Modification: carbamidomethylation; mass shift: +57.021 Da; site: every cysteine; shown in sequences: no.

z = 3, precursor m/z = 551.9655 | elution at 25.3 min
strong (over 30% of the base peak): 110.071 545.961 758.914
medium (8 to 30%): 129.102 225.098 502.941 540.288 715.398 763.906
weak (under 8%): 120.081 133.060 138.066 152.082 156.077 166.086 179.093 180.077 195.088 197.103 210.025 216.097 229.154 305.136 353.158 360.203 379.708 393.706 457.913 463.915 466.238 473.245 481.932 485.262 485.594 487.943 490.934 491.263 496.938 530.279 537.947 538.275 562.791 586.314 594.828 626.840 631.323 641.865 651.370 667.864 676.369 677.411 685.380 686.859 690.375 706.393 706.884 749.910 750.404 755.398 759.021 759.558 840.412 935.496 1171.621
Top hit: HSQIPREEQRKVF (prob. 99%)
Calculated monoisotopic mass: 1652.8747 Da
Precursor mass error: -0.0 ppm
Explained intensity: 75%
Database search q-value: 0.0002
Taxon: Homo sapiens
Neutral mass: 1652.875 Da
Stretches of unproven order: P5-R6, Q9-R10, K11-V12
Matched peaks: imm(H) = 110.071; y12²⁺ = 758.914; p-H2O³⁺ = 545.961; y11²⁺ = 715.398; b2 = 225.098; y12-NH3²⁺ = 750.404; y9²⁺ = 594.828; y10²⁺ = 651.370; y11-NH3²⁺ = 706.884; y5 = 677.411; y12-H2O²⁺ = 749.910; internal SQ = 216.097; imm(F) = 120.081; a2 = 197.103; y11-H2O²⁺ = 706.393; y9-NH3 = 1171.621; y9-NH3²⁺ = 586.314; y1 = 166.086; b4 = 466.238; b11-NH3²⁺ = 686.859; b3 = 353.158; y7 = 935.496; b6²⁺ = 360.203; b10²⁺ = 631.323

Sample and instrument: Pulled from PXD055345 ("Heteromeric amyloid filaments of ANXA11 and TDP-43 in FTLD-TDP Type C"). organism=Homo sapiens. Conditions of this sample: material: prefrontal cortex, sarkosyl-insoluble filament extract; clinical group: FTLD-TDP type C; extract: sarkosyl-insoluble, chymotrypsin digest; fraction: 2. The protease used was chymotrypsin. MS/MS on Q Exactive Plus, fragmentation by HCD.